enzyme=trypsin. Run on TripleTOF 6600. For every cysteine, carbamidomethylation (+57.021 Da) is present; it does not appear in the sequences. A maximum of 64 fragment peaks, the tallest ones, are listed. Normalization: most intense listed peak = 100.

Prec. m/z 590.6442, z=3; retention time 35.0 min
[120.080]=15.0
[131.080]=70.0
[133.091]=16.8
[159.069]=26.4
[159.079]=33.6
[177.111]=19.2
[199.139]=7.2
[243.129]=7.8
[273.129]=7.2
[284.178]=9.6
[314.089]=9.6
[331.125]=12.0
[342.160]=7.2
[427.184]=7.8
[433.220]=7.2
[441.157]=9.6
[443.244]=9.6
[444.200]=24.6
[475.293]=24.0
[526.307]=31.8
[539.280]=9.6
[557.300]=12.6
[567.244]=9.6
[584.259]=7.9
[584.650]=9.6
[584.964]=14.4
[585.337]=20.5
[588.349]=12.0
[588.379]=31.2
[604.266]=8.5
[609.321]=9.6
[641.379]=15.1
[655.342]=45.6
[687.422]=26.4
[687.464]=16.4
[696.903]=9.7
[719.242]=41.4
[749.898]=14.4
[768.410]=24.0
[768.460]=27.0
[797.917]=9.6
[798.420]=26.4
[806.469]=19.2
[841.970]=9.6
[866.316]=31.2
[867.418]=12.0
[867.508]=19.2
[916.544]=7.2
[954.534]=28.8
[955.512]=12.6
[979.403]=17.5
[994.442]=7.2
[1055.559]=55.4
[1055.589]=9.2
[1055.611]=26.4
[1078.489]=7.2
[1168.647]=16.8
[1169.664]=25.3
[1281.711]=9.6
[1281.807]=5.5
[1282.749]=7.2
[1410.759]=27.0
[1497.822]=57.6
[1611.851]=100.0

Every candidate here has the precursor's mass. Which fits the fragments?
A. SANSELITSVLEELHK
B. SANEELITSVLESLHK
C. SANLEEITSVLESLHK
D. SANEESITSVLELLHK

Choose A, SANSELITSVLEELHK. Looking at matched b and y ions, we get 11 for A, 3 for B, 3 for C and 3 for D.

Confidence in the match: 99%
Matched peaks:
526.307 y4
655.342 y5
867.508 y7
954.534 y8
1055.559 y9
1168.647 y10
641.379 y11++
1410.759 y12
1497.822 y13
1611.851 y14
159.079 b2
696.903 y12-H2O++
797.917 y14-NH3++
584.259 b6-H2O
131.080 a2
584.650 precursor-H2O+++
584.964 precursor-NH3+++
331.125 internal NSE